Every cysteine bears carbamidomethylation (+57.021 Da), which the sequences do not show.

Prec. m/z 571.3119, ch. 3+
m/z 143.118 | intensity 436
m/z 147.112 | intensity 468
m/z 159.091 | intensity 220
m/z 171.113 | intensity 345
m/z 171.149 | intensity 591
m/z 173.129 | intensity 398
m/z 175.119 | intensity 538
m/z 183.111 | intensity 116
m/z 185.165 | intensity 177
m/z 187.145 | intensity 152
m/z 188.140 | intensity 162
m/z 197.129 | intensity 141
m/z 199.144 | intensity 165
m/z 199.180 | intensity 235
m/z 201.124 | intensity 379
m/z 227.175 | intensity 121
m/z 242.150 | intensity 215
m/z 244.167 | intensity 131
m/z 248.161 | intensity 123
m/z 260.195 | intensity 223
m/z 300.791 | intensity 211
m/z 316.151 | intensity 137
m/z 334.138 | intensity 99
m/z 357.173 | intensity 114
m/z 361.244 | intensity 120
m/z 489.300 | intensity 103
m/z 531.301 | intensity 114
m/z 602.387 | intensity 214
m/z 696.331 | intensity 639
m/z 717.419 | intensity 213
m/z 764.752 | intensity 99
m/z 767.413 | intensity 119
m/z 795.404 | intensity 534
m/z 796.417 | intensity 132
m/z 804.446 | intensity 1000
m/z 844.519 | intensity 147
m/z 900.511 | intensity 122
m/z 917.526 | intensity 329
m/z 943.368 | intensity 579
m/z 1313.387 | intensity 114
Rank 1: LTHSEQVLSDLQLTK
Assignment confidence: firm, 99%
Mods: none
Chemical formula: C74H126N20O26
Precursor mass error: -0.8 ppm
Cleavages seen: 9 of 14
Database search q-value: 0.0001
Order not fixed by the main ion series: L1-Q6
Annotation:
m/z 143.118 | intensity 436 | assignment unknown
m/z 147.112 | intensity 468 | assignment y1
m/z 159.091 | intensity 220 | assignment unknown
m/z 171.113 | intensity 345 | assignment unknown
m/z 171.149 | intensity 591 | assignment unknown
m/z 173.129 | intensity 398 | assignment unknown
m/z 175.119 | intensity 538 | assignment unknown
m/z 183.111 | intensity 116 | assignment unknown
m/z 185.165 | intensity 177 | assignment unknown
m/z 187.145 | intensity 152 | assignment a2
m/z 188.140 | intensity 162 | assignment unknown
m/z 197.129 | intensity 141 | assignment b2-H2O
m/z 199.144 | intensity 165 | assignment unknown
m/z 199.180 | intensity 235 | assignment unknown
m/z 201.124 | intensity 379 | assignment unknown
m/z 227.175 | intensity 121 | assignment unknown
m/z 242.150 | intensity 215 | assignment unknown
m/z 244.167 | intensity 131 | assignment unknown
m/z 248.161 | intensity 123 | assignment y2
m/z 260.195 | intensity 223 | assignment unknown
m/z 300.791 | intensity 211 | assignment unknown
m/z 316.151 | intensity 137 | assignment LSD internal
m/z 334.138 | intensity 99 | assignment unknown
m/z 357.173 | intensity 114 | assignment unknown
m/z 361.244 | intensity 120 | assignment y3
m/z 489.300 | intensity 103 | assignment y4
m/z 531.301 | intensity 114 | assignment unknown
m/z 602.387 | intensity 214 | assignment y5
m/z 696.331 | intensity 639 | assignment b6
m/z 717.419 | intensity 213 | assignment y6
m/z 764.752 | intensity 99 | assignment unknown
m/z 767.413 | intensity 119 | assignment unknown
m/z 795.404 | intensity 534 | assignment b7
m/z 796.417 | intensity 132 | assignment unknown
m/z 804.446 | intensity 1000 | assignment y7
m/z 844.519 | intensity 147 | assignment unknown
m/z 900.511 | intensity 122 | assignment y8-NH3
m/z 917.526 | intensity 329 | assignment y8
m/z 943.368 | intensity 579 | assignment unknown
m/z 1313.387 | intensity 114 | assignment unknown

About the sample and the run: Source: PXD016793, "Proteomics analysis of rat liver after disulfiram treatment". The sample derives from Rattus norvegicus. Recorded for this sample: strain: Sprague-Dawley; material: liver; treatment: disulfiram; dose: 100 mg/kg body weight; medium: standard diet; time: 12 weeks. The proteins had been digested by trypsin. Peptides were fragmented with HCD and the spectra were recorded on Q Exactive.